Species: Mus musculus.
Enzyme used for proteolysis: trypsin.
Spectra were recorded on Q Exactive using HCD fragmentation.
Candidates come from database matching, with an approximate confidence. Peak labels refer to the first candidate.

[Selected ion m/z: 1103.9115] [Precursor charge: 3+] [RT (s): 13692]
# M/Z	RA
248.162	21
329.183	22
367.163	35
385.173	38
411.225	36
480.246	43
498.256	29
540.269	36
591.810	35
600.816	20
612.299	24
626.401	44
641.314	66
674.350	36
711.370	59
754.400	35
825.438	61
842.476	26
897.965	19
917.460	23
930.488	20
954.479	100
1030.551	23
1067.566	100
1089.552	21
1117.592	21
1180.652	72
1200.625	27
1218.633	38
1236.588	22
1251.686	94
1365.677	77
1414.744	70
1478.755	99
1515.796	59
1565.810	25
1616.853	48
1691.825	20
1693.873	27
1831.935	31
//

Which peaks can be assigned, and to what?
248.162 -> y2 +TK, 411.225 -> y3 +Y, 540.269 -> y4 +E, 641.314 -> y5 +T, 754.400 -> y6 +I, 825.438 -> y7 +A, 954.479 -> y8 +E, 1067.566 -> y9 +I, 1180.652 -> y10 +L, 1251.686 -> y11 +A, 1414.744 -> y12 +Y, 1515.796 -> y13 +T, 1616.853 -> y14 +T, 1831.935 -> y16 +SQ, 626.401 -> b6, 842.476 -> b8 +TD, 1030.551 -> b10 +ST, 1117.592 -> b11 +S, 1218.633 -> b12 +T, 1565.810 -> b15 +FLS, 1693.873 -> b16 +Q, 897.965 -> b17 2+ +T, 1200.625 -> b12-H2O, 600.816 -> b12-H2O 2+, 674.350 -> b13-H2O 2+, 329.183 -> int LSQ

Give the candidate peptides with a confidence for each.
RAVSLVTDSTSTFLSQTTYALIEAITEYTK, near certain, 99%

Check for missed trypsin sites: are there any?
Cleavage did not occur after R1; the total is 1.